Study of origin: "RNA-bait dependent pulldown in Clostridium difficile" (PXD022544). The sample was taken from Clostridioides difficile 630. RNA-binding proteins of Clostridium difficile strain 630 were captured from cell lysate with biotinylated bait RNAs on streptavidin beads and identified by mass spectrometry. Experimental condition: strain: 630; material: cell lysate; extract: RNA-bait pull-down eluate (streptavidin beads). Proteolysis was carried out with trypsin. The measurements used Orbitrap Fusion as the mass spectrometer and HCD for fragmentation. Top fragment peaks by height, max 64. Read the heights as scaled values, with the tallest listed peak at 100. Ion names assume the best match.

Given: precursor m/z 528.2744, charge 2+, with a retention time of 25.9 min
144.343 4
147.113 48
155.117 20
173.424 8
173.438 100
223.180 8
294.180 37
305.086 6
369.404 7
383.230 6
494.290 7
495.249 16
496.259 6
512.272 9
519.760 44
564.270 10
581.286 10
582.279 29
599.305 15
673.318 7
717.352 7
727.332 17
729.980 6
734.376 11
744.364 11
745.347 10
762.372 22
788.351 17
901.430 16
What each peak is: 147.113 y1 | 294.180 y2 | 673.318 y5 | 788.351 y6 | 901.430 y7 | 155.117 b1 | 383.230 b3 | 512.272 b4 | 599.305 b5 | 762.372 b6 | 495.249 b4-NH3 | 581.286 b5-H2O | 582.279 b5-NH3 | 744.364 b6-H2O | 745.347 b6-NH3 | 734.376 a6 | 519.760 prec-NH3 2+
Proposed sequence: [+26.0157]-KLDESYFK - strong
Modified residues: an acetaldehyde adduct on the N-terminus
Theoretical neutral mass: 1054.5335 Da
Precursor error: +0.7 ppm
Protein's organism: Clostridioides difficile
Precursor neutral mass: 1054.534 Da
Order taken from the database: none